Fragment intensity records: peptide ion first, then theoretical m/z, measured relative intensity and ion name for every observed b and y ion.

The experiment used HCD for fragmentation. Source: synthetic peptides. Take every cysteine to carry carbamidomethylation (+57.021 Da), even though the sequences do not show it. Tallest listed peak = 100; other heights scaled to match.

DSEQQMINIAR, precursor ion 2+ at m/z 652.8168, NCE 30
Peak: 175.119 / 19 <y(1)>;
Peak: 203.066 / 14 <b(2)>;
Peak: 246.156 / 31 <y(2)>;
Peak: 332.109 / 15 <b(3)>;
Peak: 359.240 / 12 <y(3)>;
Peak: 460.167 / 11 <b(4)>;
Peak: 473.283 / 80 <y(4)>;
Peak: 487.266 / 4 <y(8) 2+>;
Peak: 586.367 / 73 <y(5)>;
Peak: 588.226 / 15 <b(5)>;
Peak: 717.408 / 94 <y(6)>;
Peak: 719.266 / 12 <b(6)>;
Peak: 845.466 / 100 <y(7)>;
Peak: 973.525 / 40 <y(8)>;
Peak: 1059.478 / 3 <b(9)>;
Peak: 1102.567 / 9 <y(9)>

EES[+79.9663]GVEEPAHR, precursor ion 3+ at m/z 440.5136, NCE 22
Peak: 156.593 / 2 <y(2) 2+>;
Peak: 175.119 / 7 <y(1)>;
Peak: 240.638 / 59 <y(4) 2+>;
Peak: 259.092 / 13 <b(2)>;
Peak: 305.159 / 12 <y(5) 2+>;
Peak: 312.178 / 9 <y(2)>;
Peak: 369.680 / 100 <y(6) 2+>;
Peak: 383.215 / 9 <y(3)>;
Peak: 419.214 / 19 <y(7) 2+>;
Peak: 447.725 / 20 <y(8) 2+>;
Peak: 480.268 / 67 <y(4)>;
Peak: 531.224 / 28 <y(9) 2+>;
Peak: 582.181 / 4 <b(5)>;
Peak: 609.310 / 8 <y(5)>;
Peak: 711.223 / 7 <b(6)>;
Peak: 738.353 / 9 <y(6)>

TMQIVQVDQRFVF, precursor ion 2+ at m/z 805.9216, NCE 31
Peak: 166.086 / 3 <y(1)>;
Peak: 233.095 / 24 <b(2)>;
Peak: 265.155 / 5 <y(2)>;
Peak: 361.154 / 100 <b(3)>;
Peak: 474.238 / 39 <b(4)>;
Peak: 568.324 / 11 <y(4)>;
Peak: 573.307 / 14 <b(5)>;
Peak: 600.314 / 17 <b(10) 2+>;
Peak: 673.848 / 2 <b(11) 2+>;
Peak: 696.383 / 46 <y(5)>;
Peak: 701.365 / 5 <b(6)>;
Peak: 800.433 / 4 <b(7)>;
Peak: 811.410 / 29 <y(6)>;
Peak: 910.478 / 30 <y(7)>;
Peak: 1038.537 / 62 <y(8)>;
Peak: 1137.605 / 69 <y(9)>;
Peak: 1199.620 / 5 <b(10)>;
Peak: 1250.689 / 27 <y(10)>;
Peak: 1346.688 / 5 <b(11)>;
Peak: 1378.748 / 8 <y(11)>

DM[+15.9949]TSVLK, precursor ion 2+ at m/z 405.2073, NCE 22
Peak: 147.113 / 28 <y(1)>;
Peak: 260.197 / 17 <y(2)>;
Peak: 263.070 / 20 <b(2)>;
Peak: 347.694 / 9 <y(6) 2+>;
Peak: 359.265 / 5 <y(3)>;
Peak: 364.117 / 5 <b(3)>;
Peak: 446.297 / 22 <y(4)>;
Peak: 547.345 / 100 <y(5)>;
Peak: 550.218 / 3 <b(5)>;
Peak: 663.302 / 3 <b(6)>;
Peak: 694.380 / 33 <y(6)>

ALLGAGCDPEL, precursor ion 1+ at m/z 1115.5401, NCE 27
Peak: 185.128 / 5 <b(2)>;
Peak: 261.145 / 2 <y(2)>;
Peak: 298.213 / 3 <b(3)>;
Peak: 355.234 / 11 <b(4)>;
Peak: 358.197 / 97 <y(3)>;
Peak: 426.271 / 25 <b(5)>;
Peak: 473.224 / 26 <y(4)>;
Peak: 483.293 / 13 <b(6)>;
Peak: 633.255 / 12 <y(5)>;
Peak: 643.323 / 20 <b(7)>;
Peak: 690.276 / 20 <y(6)>;
Peak: 758.350 / 100 <b(8)>;
Peak: 761.313 / 18 <y(7)>;
Peak: 818.335 / 48 <y(8)>;
Peak: 855.403 / 2 <b(9)>;
Peak: 931.419 / 35 <y(9)>;
Peak: 984.445 / 22 <b(10)>;
Peak: 1044.503 / 2 <y(10)>

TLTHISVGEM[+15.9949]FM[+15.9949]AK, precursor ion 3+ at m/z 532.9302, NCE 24
Peak: 147.113 / 12 <y(1)>;
Peak: 215.139 / 29 <b(2)>;
Peak: 218.150 / 13 <y(2)>;
Peak: 327.184 / 13 <b(6) 2+>;
Peak: 330.148 / 27 <y(5) 2+>;
Peak: 365.185 / 10 <y(3)>;
Peak: 394.669 / 11 <y(6) 2+>;
Peak: 405.229 / 5 <b(8) 2+>;
Peak: 423.180 / 39 <y(7) 2+>;
Peak: 453.246 / 12 <b(4)>;
Peak: 469.751 / 15 <b(9) 2+>;
Peak: 472.714 / 13 <y(8) 2+>;
Peak: 512.254 / 60 <y(4)>;
Peak: 543.268 / 14 <b(10) 2+>;
Peak: 566.330 / 15 <b(5)>;
Peak: 641.302 / 4 <y(11) 2+>;
Peak: 653.362 / 42 <b(6)>;
Peak: 659.289 / 65 <y(5)>;
Peak: 691.826 / 100 <y(12) 2+>;
Peak: 748.368 / 14 <y(13) 2+>;
Peak: 752.430 / 23 <b(7)>;
Peak: 788.332 / 14 <y(6)>;
Peak: 809.452 / 27 <b(8)>;
Peak: 845.353 / 52 <y(7)>;
Peak: 938.494 / 17 <b(9)>

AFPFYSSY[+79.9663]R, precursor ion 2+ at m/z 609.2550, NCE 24
Peak: 219.113 / 3 <b(2)>;
Peak: 500.202 / 100 <y(7) 2+>;
Peak: 505.181 / 1 <y(3)>;
Peak: 573.736 / 2 <y(8) 2+>;
Peak: 592.213 / 5 <y(4)>;
Peak: 755.276 / 8 <y(5)>;
Peak: 902.344 / 4 <y(6)>;
Peak: 999.397 / 11 <y(7)>

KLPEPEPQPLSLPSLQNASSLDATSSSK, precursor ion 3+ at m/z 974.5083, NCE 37
Peak: 147.113 / 19 <y(1)>;
Peak: 234.145 / 31 <y(2)>;
Peak: 242.186 / 19 <b(2)>;
Peak: 321.177 / 36 <y(3)>;
Peak: 339.239 / 9 <b(3)>;
Peak: 408.209 / 70 <y(4)>;
Peak: 460.248 / 8 <b(8) 2+>;
Peak: 468.282 / 31 <b(4)>;
Peak: 508.774 / 11 <b(9) 2+>;
Peak: 509.257 / 70 <y(5)>;
Peak: 565.334 / 8 <b(5)>;
Peak: 580.294 / 91 <y(6)>;
Peak: 608.832 / 5 <b(11) 2+>;
Peak: 694.377 / 54 <b(6)>;
Peak: 695.321 / 65 <y(7)>;
Peak: 796.892 / 9 <y(16) 2+>;
Peak: 808.405 / 38 <y(8)>;
Peak: 853.434 / 4 <y(17) 2+>;
Peak: 895.437 / 49 <y(9)>;
Peak: 919.488 / 100 <b(8)>;
Peak: 982.469 / 91 <y(10)>;
Peak: 1053.506 / 50 <y(11)>;
Peak: 1129.625 / 12 <b(10)>;
Peak: 1167.549 / 54 <y(12)>;
Peak: 1171.616 / 5 <b(22) 2+>;
Peak: 1216.657 / 19 <b(11)>;
Peak: 1295.607 / 19 <y(13)>;
Peak: 1329.741 / 38 <b(12)>;
Peak: 1408.691 / 8 <y(14)>;
Peak: 1495.724 / 9 <y(15)>;
Peak: 1513.826 / 4 <b(14)>;
Peak: 1592.776 / 26 <y(16)>

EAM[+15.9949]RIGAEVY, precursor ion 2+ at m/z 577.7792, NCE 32
Peak: 182.081 / 63 <y(1)>;
Peak: 201.087 / 8 <b(2)>;
Peak: 281.150 / 25 <y(2)>;
Peak: 373.187 / 3 <b(7) 2+>;
Peak: 437.708 / 6 <b(8) 2+>;
Peak: 504.223 / 7 <b(4)>;
Peak: 617.308 / 3 <b(5)>;
Peak: 674.329 / 7 <b(6)>;
Peak: 745.366 / 16 <b(7)>;
Peak: 807.436 / 5 <y(7)>;
Peak: 874.409 / 100 <b(8)>;
Peak: 954.471 / 4 <y(8)>;
Peak: 973.477 / 17 <b(9)>

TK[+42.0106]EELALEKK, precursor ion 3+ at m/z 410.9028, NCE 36
Peak: 147.113 / 28 <y(1)>;
Peak: 259.171 / 9 <y(4) 2+>;
Peak: 272.160 / 100 <b(2)>;
Peak: 275.208 / 71 <y(2)>;
Peak: 294.689 / 5 <y(5) 2+>;
Peak: 351.231 / 1 <y(6) 2+>;
Peak: 401.203 / 65 <b(3)>;
Peak: 404.250 / 28 <y(3)>;
Peak: 414.229 / 1 <b(7) 2+>;
Peak: 517.334 / 37 <y(4)>;
Peak: 530.246 / 37 <b(4)>;
Peak: 588.372 / 31 <y(5)>;
Peak: 643.330 / 3 <b(5)>;
Peak: 701.456 / 6 <y(6)>;
Peak: 830.498 / 3 <y(7)>;
Peak: 959.541 / 1 <y(8)>

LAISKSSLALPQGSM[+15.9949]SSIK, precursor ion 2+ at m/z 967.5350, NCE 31
Peak: 147.113 / 6 <y(1)>;
Peak: 185.128 / 10 <b(2)>;
Peak: 260.197 / 3 <y(2)>;
Peak: 298.213 / 7 <b(3)>;
Peak: 347.229 / 2 <y(3)>;
Peak: 385.245 / 11 <b(4)>;
Peak: 434.261 / 5 <y(4)>;
Peak: 513.340 / 7 <b(5)>;
Peak: 600.372 / 14 <b(6)>;
Peak: 687.404 / 20 <b(7)>;
Peak: 725.350 / 6 <y(7)>;
Peak: 775.416 / 5 <y(15) 2+>;
Peak: 800.488 / 15 <b(8)>;
Peak: 818.932 / 10 <y(16) 2+>;
Peak: 871.525 / 18 <b(9)>;
Peak: 875.474 / 3 <y(17) 2+>;
Peak: 910.993 / 3 <y(18) 2+>;
Peak: 950.461 / 100 <y(9)>;
Peak: 984.609 / 31 <b(10)>;
Peak: 1063.545 / 20 <y(10)>;
Peak: 1081.662 / 2 <b(11)>;
Peak: 1134.582 / 27 <y(11)>;
Peak: 1209.720 / 3 <b(12)>;
Peak: 1247.666 / 8 <y(12)>;
Peak: 1334.698 / 12 <y(13)>;
Peak: 1421.730 / 24 <y(14)>;
Peak: 1549.825 / 3 <y(15)>;
Peak: 1636.857 / 5 <y(16)>

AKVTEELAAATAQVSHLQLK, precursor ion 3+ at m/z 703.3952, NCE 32
Peak: 147.113 / 24 <y(1)>;
Peak: 200.139 / 96 <b(2)>;
Peak: 260.197 / 29 <y(2)>;
Peak: 299.208 / 53 <b(3)>;
Peak: 386.216 / 5 <b(7) 2+>;
Peak: 388.255 / 19 <y(3)>;
Peak: 400.255 / 6 <b(4)>;
Peak: 412.753 / 5 <y(7) 2+>;
Peak: 421.735 / 4 <b(8) 2+>;
Peak: 457.253 / 13 <b(9) 2+>;
Peak: 476.782 / 5 <y(8) 2+>;
Peak: 492.772 / 5 <b(10) 2+>;
Peak: 501.340 / 24 <y(4)>;
Peak: 512.301 / 14 <y(9) 2+>;
Peak: 529.298 / 12 <b(5)>;
Peak: 543.295 / 14 <b(11) 2+>;
Peak: 562.825 / 12 <y(10) 2+>;
Peak: 598.343 / 16 <y(11) 2+>;
Peak: 633.862 / 19 <y(12) 2+>;
Peak: 638.398 / 24 <y(5)>;
Peak: 658.341 / 14 <b(6)>;
Peak: 669.380 / 20 <y(13) 2+>;
Peak: 725.430 / 100 <y(6)>;
Peak: 725.922 / 23 <y(14) 2+>;
Peak: 771.425 / 24 <b(7)>;
Peak: 790.444 / 14 <y(15) 2+>;
Peak: 824.499 / 51 <y(7)>;
Peak: 842.462 / 36 <b(8)>;
Peak: 854.965 / 22 <y(16) 2+>;
Peak: 905.489 / 54 <y(17) 2+>;
Peak: 913.499 / 39 <b(9)>;
Peak: 924.994 / 5 <b(18) 2+>;
Peak: 952.557 / 37 <y(8)>;
Peak: 955.023 / 43 <y(18) 2+>;
Peak: 984.536 / 22 <b(10)>;
Peak: 1023.595 / 46 <y(9)>;
Peak: 1124.642 / 51 <y(10)>;
Peak: 1156.621 / 5 <b(12)>;
Peak: 1195.679 / 36 <y(11)>;
Peak: 1266.716 / 29 <y(12)>;
Peak: 1337.754 / 17 <y(13)>